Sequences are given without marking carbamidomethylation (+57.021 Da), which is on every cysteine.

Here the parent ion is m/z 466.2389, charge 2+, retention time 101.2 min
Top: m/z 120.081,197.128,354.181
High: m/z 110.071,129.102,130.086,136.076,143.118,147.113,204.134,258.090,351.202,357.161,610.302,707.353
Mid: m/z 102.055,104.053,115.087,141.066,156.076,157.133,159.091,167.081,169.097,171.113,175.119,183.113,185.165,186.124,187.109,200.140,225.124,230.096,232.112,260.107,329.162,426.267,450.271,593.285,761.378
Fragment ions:
ion	m/z
F immonium	120.08
y1-18	129.10
y1-17	130.09
y1	147.11
y2-18	186.12
y2-17	187.11
a2	197.13
y2	204.13
b2	225.12
PC-28 internal	230.10
CV-28 internal	232.11
PC internal	258.09
CV internal	260.11
y3	351.20
y6^2	354.18
PCV internal	357.16
y4	450.27
y5	610.30
y6	707.35
Candidates, best first:
- [Gln->pyro-Glu]-QLPCVFGK (confidence 99%)
Chemical formula: C43H66N10O11S | Calculated monoisotopic mass: 930.4633 Da | Error: -0.1 ppm | Explained intensity: 72% | Bond coverage: 6 of 7 | From protein: Pyrrolidone-carboxylate peptidase (pcp1, Q1LSC3) | Neutral mass: 930.463 Da | Residues the ladder does not order: Q1-L2

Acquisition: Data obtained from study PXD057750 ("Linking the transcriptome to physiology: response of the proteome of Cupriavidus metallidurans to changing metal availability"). The analysed material came from Cupriavidus metallidurans CH34. Experimental condition: medium: Tris-buffered mineral salt medium with sodium gluconate. Digestion protease: trypsin. Run on Orbitrap Exploris 480, fragmented with HCD.